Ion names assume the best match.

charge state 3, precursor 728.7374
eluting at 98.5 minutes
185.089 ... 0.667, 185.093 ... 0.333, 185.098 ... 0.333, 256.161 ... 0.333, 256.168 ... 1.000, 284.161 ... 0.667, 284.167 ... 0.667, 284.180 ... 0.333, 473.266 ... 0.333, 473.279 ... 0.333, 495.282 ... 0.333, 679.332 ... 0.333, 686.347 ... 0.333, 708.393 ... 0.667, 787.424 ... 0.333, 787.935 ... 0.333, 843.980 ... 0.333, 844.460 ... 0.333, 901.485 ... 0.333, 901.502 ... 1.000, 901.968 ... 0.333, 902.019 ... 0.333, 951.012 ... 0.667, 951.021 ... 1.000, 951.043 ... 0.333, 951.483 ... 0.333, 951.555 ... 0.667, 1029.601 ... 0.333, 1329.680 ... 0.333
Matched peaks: 256.168 a3, 284.161 b3, 708.393 y13²⁺, 951.012 y18²⁺, 185.093 b2, 473.279 y4, 787.424 y15²⁺, 843.980 y16²⁺, 901.485 y17²⁺
Best hit: (ac)-AAVVDLSAALAATFRPDANIR (0.90)
Modified residues: acetylation on the N-terminus
Molecular formula: C96H158N28O30
Calculated monoisotopic mass: 2183.1699 Da
Bonds covered: 7 of 20
From protein: Importin N-terminal domain-containing protein (CHLRE_01g034000v5, A0A2K3E702)
Residues: 2-22
Measured neutral mass: 2183.190 Da
Order not shown by the fragments: A1-A2, S7-A8, A9-D17, A18-R21

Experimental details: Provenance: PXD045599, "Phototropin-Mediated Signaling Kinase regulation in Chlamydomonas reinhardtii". Organism: Chlamydomonas reinhardtii. Phosphoproteomics of Chlamydomonas reinhardtii wild type and phototropin mutant cells to find kinases in the phototropin signaling pathway. Cells were dark acclimated and then exposed to blue light. Digestion: trypsin. Acquisition instrument: TripleTOF 5600.